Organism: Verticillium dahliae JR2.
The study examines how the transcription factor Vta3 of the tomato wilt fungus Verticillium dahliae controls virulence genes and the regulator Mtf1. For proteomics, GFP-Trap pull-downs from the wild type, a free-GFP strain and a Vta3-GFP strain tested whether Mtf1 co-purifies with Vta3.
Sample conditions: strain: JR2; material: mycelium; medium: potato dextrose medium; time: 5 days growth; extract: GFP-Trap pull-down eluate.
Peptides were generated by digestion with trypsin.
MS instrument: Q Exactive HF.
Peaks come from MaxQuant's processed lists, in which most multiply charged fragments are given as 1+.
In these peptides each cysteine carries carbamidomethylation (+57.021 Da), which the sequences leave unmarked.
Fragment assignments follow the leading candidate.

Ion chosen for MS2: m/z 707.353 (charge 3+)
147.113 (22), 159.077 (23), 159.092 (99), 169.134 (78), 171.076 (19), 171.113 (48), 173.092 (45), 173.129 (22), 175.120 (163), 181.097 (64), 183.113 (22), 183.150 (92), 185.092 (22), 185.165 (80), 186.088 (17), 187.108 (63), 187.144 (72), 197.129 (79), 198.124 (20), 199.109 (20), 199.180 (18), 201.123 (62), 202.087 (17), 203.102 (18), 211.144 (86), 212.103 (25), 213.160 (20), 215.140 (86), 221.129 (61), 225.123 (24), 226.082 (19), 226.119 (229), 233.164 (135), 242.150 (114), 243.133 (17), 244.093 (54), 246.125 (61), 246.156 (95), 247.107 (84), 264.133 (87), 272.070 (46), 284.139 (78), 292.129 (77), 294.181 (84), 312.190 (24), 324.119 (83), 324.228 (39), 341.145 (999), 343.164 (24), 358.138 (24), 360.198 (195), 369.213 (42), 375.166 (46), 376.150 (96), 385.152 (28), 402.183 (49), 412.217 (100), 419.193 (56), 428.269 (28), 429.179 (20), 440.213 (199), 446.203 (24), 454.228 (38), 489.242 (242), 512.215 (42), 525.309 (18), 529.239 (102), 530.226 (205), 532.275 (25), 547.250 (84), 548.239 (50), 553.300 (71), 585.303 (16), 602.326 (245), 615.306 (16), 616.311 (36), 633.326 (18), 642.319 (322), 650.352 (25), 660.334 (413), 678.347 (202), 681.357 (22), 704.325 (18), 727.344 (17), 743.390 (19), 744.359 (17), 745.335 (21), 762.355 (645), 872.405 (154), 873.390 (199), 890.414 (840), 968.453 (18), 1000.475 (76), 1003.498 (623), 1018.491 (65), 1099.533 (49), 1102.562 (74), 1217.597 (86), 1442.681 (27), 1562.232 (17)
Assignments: {"175.120": "y1", "246.156": "y2", "360.198": "y3", "489.242": "y4", "602.326": "y5", "762.355": "y6", "890.414": "y7", "1003.498": "y8", "1102.562": "y9", "1217.597": "y10", "292.129": "b2", "678.347": "b6", "1018.491": "b9", "585.303": "y5-NH3", "745.335": "y6-NH3", "872.405": "y7-H2O", "873.390": "y7-NH3", "375.166": "b3-H2O", "376.150": "b3-NH3", "446.203": "b4-H2O", "547.250": "b5-H2O", "548.239": "b5-NH3", "660.334": "b6-H2O", "1000.475": "b9-H2O", "1099.533": "b10-H2O", "264.133": "a2", "650.352": "a6", "173.092": "int TA", "183.150": "int LP-CO", "185.165": "int VI-CO", "186.088": "int NA", "187.144": "int TL-CO", "197.129": "int TL-H2O", "198.124": "int PQ-CO", "211.144": "int LP", "213.160": "int VI", "215.140": "int TL", "225.123": "int LE-H2O", "226.119": "int PQ", "242.150": "int IQ", "243.133": "int LE", "244.093": "int QD", "294.181": "int TLP-H2O", "312.190": "int TLP", "341.145": "int PQD", "402.183": "int IQC", "440.213": "int PQDV", "454.228": "int LPQD", "553.300": "int PQDVI", "681.357": "int PQDVIQ"}
Peptide matches:
1) QYTATLPQDVIQCLENAR, probability 0.99
Mods: only the fixed ones; Calculated monoisotopic mass: 2119.0368 Da; Intensity explained: 75%; Bonds covered: 12 of 17; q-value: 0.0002; Neutral mass: 2119.037 Da